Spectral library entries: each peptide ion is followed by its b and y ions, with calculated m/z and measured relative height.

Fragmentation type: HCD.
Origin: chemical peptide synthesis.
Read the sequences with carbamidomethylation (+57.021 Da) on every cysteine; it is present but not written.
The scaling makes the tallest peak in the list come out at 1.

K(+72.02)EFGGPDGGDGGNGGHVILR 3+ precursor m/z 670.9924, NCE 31
(175.119 0.838) [y1] (288.203 0.516) [y2] (319.211 0.047) [y5²⁺] (330.166 1.000) [b2] (347.722 0.071) [y6²⁺] (376.232 0.153) [y7²⁺] (401.287 0.495) [y3] (430.693 0.030) [b8²⁺] (477.234 0.490) [b3] (490.275 0.320) [y10²⁺]
(500.355 0.295) [y4] (547.789 0.059) [y11²⁺] (576.299 0.147) [y12²⁺] (591.277 0.082) [b5] (604.810 0.681) [y13²⁺] (637.414 0.079) [y5] (662.324 0.352) [y14²⁺] (694.436 0.149) [y6] (710.850 0.559) [y15²⁺] (739.361 0.496) [y16²⁺]
(751.457 0.257) [y7] (767.871 0.294) [y17²⁺] (803.357 0.027) [b7] (805.845 0.033) [b17²⁺] (841.406 0.528) [y18²⁺] (865.500 0.129) [y8] (905.927 0.069) [y19²⁺] (922.522 0.180) [y9] (979.543 0.404) [y10] (1032.427 0.046) [b10]
(1094.570 0.225) [y11] (1151.592 0.106) [y12] (1208.613 0.140) [y13] (1323.640 0.070) [y14]

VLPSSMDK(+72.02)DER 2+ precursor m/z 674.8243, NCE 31
(175.119 0.526) [y1] (213.160 0.175) [b2] (304.162 0.238) [y2] (397.245 0.115) [b4] (419.188 0.135) [y3] (476.706 0.047) [y7²⁺] (484.277 0.015) [b5] (568.748 1.000) [y9²⁺] (619.305 0.167) [y4] (734.332 0.392) [y5]
(865.372 0.084) [y6] (952.404 0.531) [y7] (1039.436 0.386) [y8] (1136.489 0.499) [y9]

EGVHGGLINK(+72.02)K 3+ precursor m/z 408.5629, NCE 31
(147.113 0.109) [y1] (187.071 0.005) [b2] (231.140 0.027) [y3²⁺] (240.614 0.001) [b5²⁺] (287.682 0.106) [y4²⁺] (325.666 0.005) [b7²⁺] (344.224 0.003) [y5²⁺] (347.229 0.384) [y2] (372.734 0.001) [y6²⁺] (382.208 0.008) [b8²⁺]
(401.245 0.003) [y7²⁺] (423.199 0.011) [b4] (461.272 1.000) [y3] (469.775 0.064) [y8²⁺] (480.220 0.005) [b5] (519.309 0.018) [y9²⁺] (537.242 0.044) [b6] (547.819 0.039) [y10²⁺] (574.356 0.311) [y4] (650.326 0.097) [b7]
(687.440 0.009) [y5] (744.461 0.009) [y6] (763.410 0.004) [b8] (801.483 0.029) [y7] (877.453 0.006) [b9] (938.542 0.002) [y8]